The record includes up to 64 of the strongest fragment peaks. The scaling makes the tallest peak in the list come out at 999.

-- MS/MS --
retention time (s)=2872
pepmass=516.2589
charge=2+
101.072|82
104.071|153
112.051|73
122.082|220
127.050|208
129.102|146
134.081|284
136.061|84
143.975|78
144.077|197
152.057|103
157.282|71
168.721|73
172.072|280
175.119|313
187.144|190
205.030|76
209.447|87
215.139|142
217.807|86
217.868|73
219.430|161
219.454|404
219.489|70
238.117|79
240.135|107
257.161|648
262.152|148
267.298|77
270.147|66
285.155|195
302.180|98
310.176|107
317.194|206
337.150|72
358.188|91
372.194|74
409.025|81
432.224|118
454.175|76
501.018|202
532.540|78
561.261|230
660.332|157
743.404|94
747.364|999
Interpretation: [Carbamidomethyl]-NLSVEDAAR
Conf.: probable
Could also be: none
Calculated mass: 1030.5043 Da
Mass error: -1.1 ppm
Share of listed intensity explained: 44%
Bond coverage: 7 of 8
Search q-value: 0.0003
Precursor neutral mass: 1030.503 Da
Order taken from the database: none
Peak annotations: a1 (144.077), b1 (172.072), y1 (175.119), a2 (257.161), b2 (285.155), y3 (317.194), y4 (432.224), y5 (561.261), y6 (660.332), y7 (747.364)

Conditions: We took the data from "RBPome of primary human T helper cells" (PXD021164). This sample is of Homo sapiens origin. Sample details: material: CD4+ T helper cells (TH0 culture); treatment: no UV crosslinking; extract: oligo-dT RNA interactome capture eluate, RNase treated. The digesting enzyme was trypsin. Fragment spectra were generated by HCD and measured on Q Exactive HF.